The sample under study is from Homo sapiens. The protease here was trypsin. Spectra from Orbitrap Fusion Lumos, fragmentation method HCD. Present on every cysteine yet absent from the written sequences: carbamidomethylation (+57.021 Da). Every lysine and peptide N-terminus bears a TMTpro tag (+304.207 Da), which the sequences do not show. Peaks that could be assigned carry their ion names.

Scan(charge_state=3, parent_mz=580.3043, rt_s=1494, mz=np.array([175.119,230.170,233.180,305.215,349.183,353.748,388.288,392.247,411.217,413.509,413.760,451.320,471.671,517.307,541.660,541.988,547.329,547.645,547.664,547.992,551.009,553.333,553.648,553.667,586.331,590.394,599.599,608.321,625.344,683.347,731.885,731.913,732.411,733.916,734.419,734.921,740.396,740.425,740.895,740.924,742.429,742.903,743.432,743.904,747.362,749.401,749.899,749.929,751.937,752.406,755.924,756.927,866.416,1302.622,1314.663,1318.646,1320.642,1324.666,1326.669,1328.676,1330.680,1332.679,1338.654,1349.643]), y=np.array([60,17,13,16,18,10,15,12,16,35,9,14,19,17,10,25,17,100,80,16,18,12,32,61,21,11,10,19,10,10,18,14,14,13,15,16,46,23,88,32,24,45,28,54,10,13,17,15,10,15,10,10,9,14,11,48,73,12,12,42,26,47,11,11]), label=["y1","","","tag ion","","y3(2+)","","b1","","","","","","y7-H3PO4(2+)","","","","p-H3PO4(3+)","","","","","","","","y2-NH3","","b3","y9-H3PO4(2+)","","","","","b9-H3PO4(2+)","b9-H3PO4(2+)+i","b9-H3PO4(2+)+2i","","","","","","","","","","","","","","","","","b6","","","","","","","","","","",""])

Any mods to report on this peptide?
Yes - phosphorylation on S7.

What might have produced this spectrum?
SSESGNS[Phospho]VKR (prob. 85%); or SSES[Phospho]GNSVKR (prob. 15%)

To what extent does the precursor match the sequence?
The calculated m/z comes out at 580.3042, for an error of +0.2 ppm.

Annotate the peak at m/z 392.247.
The peak at m/z 392.247 is the ion b1, which here means the first residue (S), charge 1+.

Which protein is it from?
PSME3-interacting protein (PSME3IP1, Q9GZU8), residues 161 to 170.

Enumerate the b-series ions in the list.
b1, b3 and b6.